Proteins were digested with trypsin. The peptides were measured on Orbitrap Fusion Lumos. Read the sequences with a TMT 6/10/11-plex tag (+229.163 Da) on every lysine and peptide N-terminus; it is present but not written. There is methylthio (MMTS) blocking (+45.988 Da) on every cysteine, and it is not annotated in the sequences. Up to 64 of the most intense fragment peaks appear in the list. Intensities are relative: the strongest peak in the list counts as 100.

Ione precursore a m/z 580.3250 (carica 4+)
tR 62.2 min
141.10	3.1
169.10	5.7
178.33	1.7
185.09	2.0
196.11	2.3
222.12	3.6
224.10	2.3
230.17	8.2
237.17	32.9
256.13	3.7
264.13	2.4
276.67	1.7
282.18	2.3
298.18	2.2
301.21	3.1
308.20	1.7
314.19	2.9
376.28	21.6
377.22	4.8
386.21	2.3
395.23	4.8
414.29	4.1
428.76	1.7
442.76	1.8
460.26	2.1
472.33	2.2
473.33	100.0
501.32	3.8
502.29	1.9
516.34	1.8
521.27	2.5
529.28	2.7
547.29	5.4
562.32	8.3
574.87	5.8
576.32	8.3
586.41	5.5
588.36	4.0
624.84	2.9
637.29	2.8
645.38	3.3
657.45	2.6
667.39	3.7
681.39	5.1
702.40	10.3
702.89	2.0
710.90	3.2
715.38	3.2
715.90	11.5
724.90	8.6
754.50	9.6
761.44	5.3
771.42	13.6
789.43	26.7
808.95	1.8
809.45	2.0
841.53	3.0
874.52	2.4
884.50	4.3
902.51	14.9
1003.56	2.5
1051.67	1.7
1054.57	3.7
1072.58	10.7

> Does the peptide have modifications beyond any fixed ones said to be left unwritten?
Yes, record phosphorylation on S10.

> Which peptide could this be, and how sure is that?
1. ALSSGGSITS[Phospho]PPLSPALPK [almost certain]

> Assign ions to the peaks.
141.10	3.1 internal PA-CO
169.10	5.7 internal PA
178.33	1.7 n/a
185.09	2.0 internal SP
196.11	2.3 n/a
222.12	3.6 n/a
224.10	2.3 n/a
230.17	8.2 cleaved tag
237.17	32.9 y2²⁺
256.13	3.7 internal SPA
264.13	2.4 n/a
276.67	1.7 n/a
282.18	2.3 internal PAL
298.18	2.2 internal PLS
301.21	3.1 b1
308.20	1.7 internal PPL
314.19	2.9 n/a
376.28	21.6 y1
377.22	4.8 n/a
386.21	2.3 n/a
395.23	4.8 internal PPLS
414.29	4.1 b2
428.76	1.7 n/a
442.76	1.8 n/a
460.26	2.1 n/a
472.33	2.2 n/a
473.33	100.0 y2
501.32	3.8 b3
502.29	1.9 n/a
516.34	1.8 n/a
521.27	2.5 n/a
529.28	2.7 n/a
547.29	5.4 n/a
562.32	8.3 n/a
574.87	5.8 y9²⁺
576.32	8.3 n/a
586.41	5.5 y3
588.36	4.0 b4
624.84	2.9 n/a
637.29	2.8 n/a
645.38	3.3 b5
657.45	2.6 y4
667.39	3.7 n/a
681.39	5.1 n/a
702.40	10.3 b6
702.89	2.0 n/a
710.90	3.2 n/a
715.38	3.2 n/a
715.90	11.5 n/a
724.90	8.6 n/a
754.50	9.6 y5
761.44	5.3 a7
771.42	13.6 b7-H2O
789.43	26.7 b7
808.95	1.8 y13²⁺
809.45	2.0 y13²⁺+i
841.53	3.0 y6
874.52	2.4 a8
884.50	4.3 b8-H2O
902.51	14.9 b8
1003.56	2.5 b9
1051.67	1.7 y8
1054.57	3.7 n/a
1072.58	10.7 b10-H3PO4